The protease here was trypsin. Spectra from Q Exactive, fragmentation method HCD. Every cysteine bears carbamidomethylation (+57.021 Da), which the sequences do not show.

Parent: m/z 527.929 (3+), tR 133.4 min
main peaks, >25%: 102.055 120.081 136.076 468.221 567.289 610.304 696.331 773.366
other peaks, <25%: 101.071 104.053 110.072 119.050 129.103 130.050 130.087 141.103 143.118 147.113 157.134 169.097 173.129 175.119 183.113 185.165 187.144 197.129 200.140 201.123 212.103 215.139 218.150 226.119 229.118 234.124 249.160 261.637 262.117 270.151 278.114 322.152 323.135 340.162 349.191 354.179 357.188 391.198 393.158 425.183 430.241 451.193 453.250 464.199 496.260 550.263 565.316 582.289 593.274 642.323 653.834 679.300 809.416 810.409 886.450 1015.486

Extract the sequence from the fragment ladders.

Precursor: m/z 527.929; charge: 3+; neutral mass: 1580.765 Da.

The y-ion series, read from the C-terminus, with a start of 19.018 (water plus a proton):
y1 147.113: +128.095 = K
y2 218.150: +71.037 = A
y3 349.191: +131.041 = M
y4 496.260: +147.069 = F
y5 610.304: +114.044 = N
y6 773.366: +163.062 = Y
y7 886.450: +113.084 = L/I
y8 1015.486: +129.036 = E
Beyond the last y ion, up to the whole peptide (MH+): 566.29 = a stretch that the mass alone does not identify

b series from the N-terminal end, starting value H+ (1.007):
b2 212.103: +211.096 = a gap that fits N + P (order open)
b3 340.162: +128.059 = Q
b4 468.221: +128.059 = Q
b5 567.289: +99.068 = V
b6 696.331: +129.042 = E
b7 809.416: +113.085 = L/I

So far the sequence reads (211.096 Da)QQVELYNFMAK, with masses in place of the unread parts. I and L are not distinguished.

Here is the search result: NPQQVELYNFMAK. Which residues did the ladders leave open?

211.096: NP, 211.096 by calculation
Its calculated mass is 1580.766 Da, and the precursor gives 1580.765.

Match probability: 0.99
Peak identities:
101.07 → imm. Q
102.06 → imm. E
104.05 → imm. M
120.08 → imm. F
129.10 → y1-H2O
130.09 → y1-NH3
136.08 → imm. Y
147.11 → y1
200.14 → y2-H2O
201.12 → y2-NH3
212.10 → b2
218.15 → y2
226.12 → int PQ
229.12 → int VE
234.12 → int NF-CO
262.12 → int NF
278.11 → int YN
322.15 → b3-H2O
323.14 → b3-NH3
340.16 → b3
349.19 → y3
354.18 → int PQQ
391.20 → int LYN
393.16 → int NFM
425.18 → int YNF
451.19 → b4-NH3
453.25 → int PQQV
464.20 → int NFMA
468.22 → b4
496.26 → y4
550.26 → b5-NH3
567.29 → b5
582.29 → int PQQVE
593.27 → y5-NH3
610.30 → y5
679.30 → b6-NH3
696.33 → b6
773.37 → y6
809.42 → b7
886.45 → y7
1015.49 → y8